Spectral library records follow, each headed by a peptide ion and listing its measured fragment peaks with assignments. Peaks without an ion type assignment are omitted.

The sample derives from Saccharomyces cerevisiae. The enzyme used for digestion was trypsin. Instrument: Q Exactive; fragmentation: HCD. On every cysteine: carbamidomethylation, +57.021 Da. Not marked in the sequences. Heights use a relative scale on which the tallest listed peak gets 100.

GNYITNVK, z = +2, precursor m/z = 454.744
```text
72.0813 , 23 imm. V
74.0608 , 13 imm. T
84.0811 , 26 imm. K-NH3
86.0964 , 100 imm. L/I
87.0553 , 8 imm. N
129.1017 , 34 y1-H2O
130.0854 , 14 y1-NH3
136.0760 , 84 imm. Y
147.1125 , 33 y1
155.0448 , 26 b2-NH3
172.0716 , 42 b2
215.1373 , 4 internal-IT
216.0984 , 22 internal-TN
246.1811 , 16 y2
315.1678 , 6 internal-TNV
329.1787 , 6 internal-ITN
335.1331 , 10 b3
343.1963 , 4 y3-NH3
360.2230 , 13 y3
461.2667 , 67 y4
574.3535 , 29 y5
737.4142 , 11 y6
```
Probability: 0.99

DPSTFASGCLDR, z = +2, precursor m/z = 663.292
```text
120.0808 , 25 imm. F
175.1177 , 56 y1
185.0909 , 70 a2
195.0753 , 10 b2-H2O
213.0866 , 36 b2
221.1294 , 7 internal-TF-CO
249.1209 , 6 internal-TF
282.1093 , 45 b3-H2O
290.1469 , 6 y2
300.1185 , 23 b3
383.1550 , 37 b4-H2O
530.2256 , 9 b5-H2O
548.2382 , 6 b5
563.2614 , 8 y4
620.2831 , 30 y5
707.3135 , 79 y6
778.3461 , 100 y7
925.4179 , 76 y8
1026.4689 , 35 y9
1113.4978 , 29 y10
```
Probability: 0.99

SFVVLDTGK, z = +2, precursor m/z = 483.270
```text
72.0813 , 60 imm. V
84.0810 , 16 imm. K-NH3
86.0963 , 100 imm. L/I
120.0804 , 39 imm. F
129.1014 , 23 y1-H2O
130.0854 , 6 y1-NH3
147.1127 , 13 y1
171.1482 , 7 internal-VV-CO
185.1654 , 14 internal-VL-CO
199.1434 , 8 internal-VV
204.1350 , 7 y2
207.1133 , 85 a2
213.1605 , 6 internal-VL
235.1057 , 39 b2
305.1789 , 18 y3
334.1749 , 8 b3
420.2093 , 12 y4
533.2949 , 17 y5
632.3594 , 24 y6
731.4311 , 19 y7
```
Probability: 0.99

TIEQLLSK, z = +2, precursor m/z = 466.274
```text
74.0606 , 6 a1
84.0444 , 6 imm. E-H2O
84.0810 , 12 imm. K-NH3
86.0963 , 79 imm. L/I
101.0712 , 11 imm. Q
102.0547 , 3 imm. E
129.1015 , 10 y1-H2O
130.0854 , 6 y1-NH3
147.1124 , 8 y1
173.1277 , 11 internal-LS-CO
187.1427 , 100 a2
197.1274 , 4 b2-H2O
201.1225 , 10 internal-LS
215.1372 , 14 b2
234.1439 , 11 y2
240.0974 , 4 internal-EQ-H2O
258.1071 , 8 internal-EQ
347.2289 , 7 y3
353.1785 , 8 internal-IEQ-H2O
371.1911 , 9 internal-IEQ
460.3063 , 4 y4
699.4053 , 5 y6-H2O
717.4110 , 20 y6
```
Probability: 0.99

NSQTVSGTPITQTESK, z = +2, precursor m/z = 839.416
```text
129.1018 , 6 y1-H2O
130.0866 , 5 y1-NH3
147.1121 , 6 y1
201.1229 , 6 internal-TV
202.0820 , 6 b2
212.1019 , 11 internal-QT-H2O
216.0963 , 7 internal-SQ
230.1147 , 6 internal-QT
312.1301 , 11 b3-H2O
313.1108 , 11 b3-NH3
330.1418 , 29 b3
413.1760 , 53 b4-H2O
431.1850 , 11 b4
464.2332 , 15 y4
693.3405 , 31 y6
903.4778 , 100 y8
1061.5485 , 48 y10
1130.5624 , 24 y11-H2O
1148.5765 , 99 y11
1247.6394 , 16 y12
1348.6829 , 22 y13
```
Probability: 0.99

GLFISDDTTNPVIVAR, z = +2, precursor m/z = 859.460
```text
120.0805 , 60 imm. F
175.1176 , 14 y1
246.1564 , 15 y2
311.1720 , 24 internal-NPV
318.1826 , 60 b3
345.2260 , 23 y3
644.3337 , 26 y12^2+
654.4296 , 40 y6
768.4772 , 18 y7
869.5171 , 24 y8
970.5540 , 22 y9
1085.5817 , 53 y10
1200.6241 , 33 y11
1287.6400 , 100 y12
1400.7449 , 20 y13
```
Probability: 0.99